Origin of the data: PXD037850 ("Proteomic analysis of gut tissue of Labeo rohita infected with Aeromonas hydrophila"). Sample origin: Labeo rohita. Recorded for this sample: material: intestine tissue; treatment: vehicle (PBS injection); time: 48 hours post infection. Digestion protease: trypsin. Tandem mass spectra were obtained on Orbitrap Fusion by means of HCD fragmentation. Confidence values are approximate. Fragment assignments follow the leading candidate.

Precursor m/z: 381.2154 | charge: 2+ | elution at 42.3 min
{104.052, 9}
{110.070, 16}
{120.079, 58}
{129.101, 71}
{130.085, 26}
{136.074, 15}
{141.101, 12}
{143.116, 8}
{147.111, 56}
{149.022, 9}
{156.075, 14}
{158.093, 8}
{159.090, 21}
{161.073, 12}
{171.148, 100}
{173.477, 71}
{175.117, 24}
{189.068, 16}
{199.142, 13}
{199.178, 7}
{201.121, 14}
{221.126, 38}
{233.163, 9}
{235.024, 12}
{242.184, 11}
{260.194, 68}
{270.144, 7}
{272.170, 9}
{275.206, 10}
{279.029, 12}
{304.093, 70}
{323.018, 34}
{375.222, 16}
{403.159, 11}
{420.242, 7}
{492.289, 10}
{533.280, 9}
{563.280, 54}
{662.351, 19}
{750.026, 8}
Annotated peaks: 147.111 is y1; 260.194 is y2; 375.222 is y3; 563.280 is y5; 662.351 is y6; 199.142 is b2; 129.101 is y1-H2O; 130.085 is y1-NH3; 242.184 is y2-H2O; 171.148 is a2; 304.093 is int. GMD; 403.159 is int. VGMD; 104.052 is imm. M
Sequences that fit:
1. VVGMDLK 99%
Precursor mass error: +1.2 ppm
Matched intensity: 53%
Measured neutral mass: 760.416 Da
Residues the ladder does not order: G3-M4